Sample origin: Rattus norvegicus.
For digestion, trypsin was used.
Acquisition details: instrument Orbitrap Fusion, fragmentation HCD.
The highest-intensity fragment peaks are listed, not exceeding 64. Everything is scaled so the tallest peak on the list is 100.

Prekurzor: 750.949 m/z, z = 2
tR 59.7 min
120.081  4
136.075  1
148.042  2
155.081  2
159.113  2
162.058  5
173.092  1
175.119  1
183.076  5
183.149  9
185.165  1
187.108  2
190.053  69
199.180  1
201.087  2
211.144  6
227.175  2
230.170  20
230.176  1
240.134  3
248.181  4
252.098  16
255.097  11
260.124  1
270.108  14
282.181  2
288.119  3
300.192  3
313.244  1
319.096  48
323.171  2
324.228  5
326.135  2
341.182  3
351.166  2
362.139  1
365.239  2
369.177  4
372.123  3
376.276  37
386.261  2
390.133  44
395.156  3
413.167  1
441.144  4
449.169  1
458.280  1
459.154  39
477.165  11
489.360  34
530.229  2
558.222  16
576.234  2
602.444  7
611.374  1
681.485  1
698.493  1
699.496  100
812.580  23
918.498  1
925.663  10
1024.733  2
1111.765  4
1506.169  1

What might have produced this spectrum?
[+42.0106]-M[+15.9949]EASVILPILK[+229.1629] (very high)

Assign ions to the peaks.
159.11 → int(SV-CO)
162.06 → a1+
173.09 → int(EA-CO)
183.08 → int(EA-H2O)
183.15 → int(LP-CO)
187.11 → int(SV)
190.05 → b1+
199.18 → int(IL-CO)
201.09 → int(EA)
211.14 → int(LP)
227.18 → int(IL)
230.17 → cleaved tag
255.10 → b2-CH4SO+
270.11 → int(EAS-H2O)
282.18 → int(SVI-H2O)
288.12 → int(EAS)
300.19 → int(SVI)
319.10 → b2+
324.23 → int(ILP)
326.14 → b3-CH4SO+
362.14 → a3+
372.12 → b3-H2O+
376.28 → y1+
390.13 → b3+
413.17 → b4-CH4SO+
449.17 → a4+
459.15 → b4-H2O+
477.17 → b4+
489.36 → y2+
558.22 → b5-H2O+
576.23 → b5+
602.44 → y3+
681.49 → y4-H2O+
699.50 → y4+
812.58 → y5+
925.66 → y6+
1024.73 → y7+
1111.77 → y8+

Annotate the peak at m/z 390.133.
m/z 390.133 is b3+: the first 3 residues (MEA), charge 1+.

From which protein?
SEC14 domain and spectrin repeat-containing protein 1 (Sestd1, B5DFL9), residues 1 to 11.

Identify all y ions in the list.
y1, y2, y3, y4, y5, y6, y7 and y8.

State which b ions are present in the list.
b1, b2, b3, b4 and b5.